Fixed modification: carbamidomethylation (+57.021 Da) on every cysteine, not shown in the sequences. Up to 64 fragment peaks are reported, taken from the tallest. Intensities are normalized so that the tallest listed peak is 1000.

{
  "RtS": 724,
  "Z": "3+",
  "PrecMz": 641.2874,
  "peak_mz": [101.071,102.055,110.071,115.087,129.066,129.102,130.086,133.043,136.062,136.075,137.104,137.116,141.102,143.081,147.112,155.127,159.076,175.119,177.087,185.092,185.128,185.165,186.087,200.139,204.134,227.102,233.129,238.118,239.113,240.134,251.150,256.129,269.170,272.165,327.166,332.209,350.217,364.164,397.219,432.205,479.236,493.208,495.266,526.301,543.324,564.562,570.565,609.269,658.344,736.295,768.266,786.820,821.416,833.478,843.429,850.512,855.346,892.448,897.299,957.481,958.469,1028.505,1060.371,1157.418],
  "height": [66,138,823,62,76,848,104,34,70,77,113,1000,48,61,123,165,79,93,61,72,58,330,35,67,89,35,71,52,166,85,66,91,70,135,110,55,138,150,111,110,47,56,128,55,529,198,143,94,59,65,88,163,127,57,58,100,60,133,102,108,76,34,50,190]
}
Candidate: VIHTGEKPYECDECGK
Reliability: firm
Mods: only the fixed ones
Molecular formula: C80H124N22O29S2
Theoretical neutral mass: 1920.8346 Da
Precursor error: +3.0 ppm
Explained intensity: 43%
Bond coverage: 11 of 15
Species: Homo sapiens
Residues whose order the peaks leave open: V1-I2, G5-K7, C11-D12
Peak identities:
102.055,E immonium
110.071,H immonium
129.102,y1-H2O
130.086,y1-NH3
133.043,C(cam) immonium
136.075,Y immonium
147.112,y1
185.165,a2
204.134,y2
332.209,b3-H2O
350.217,b3
364.164,y3
493.208,y4
570.565,y14^3
736.295,y12^2
768.266,y6
786.820,y13^2
855.346,y14^2
897.299,y7
1060.371,y8
1157.418,y9

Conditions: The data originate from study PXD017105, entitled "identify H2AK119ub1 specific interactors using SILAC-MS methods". Species sampled: Homo sapiens. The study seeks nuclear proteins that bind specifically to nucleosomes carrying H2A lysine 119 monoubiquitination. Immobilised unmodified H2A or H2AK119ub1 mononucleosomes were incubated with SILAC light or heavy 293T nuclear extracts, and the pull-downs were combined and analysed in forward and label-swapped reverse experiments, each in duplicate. Sample conditions: strain: HEK293T; material: nuclear extract pull-down; extract: mononucleosome pull-down, in-gel digest; bait: H2AK119ub1 mononucleosome and unmodified H2A mononucleosome mixed. Proteolytic enzyme: trypsin. Fragmentation by HCD; spectra measured on Q Exactive.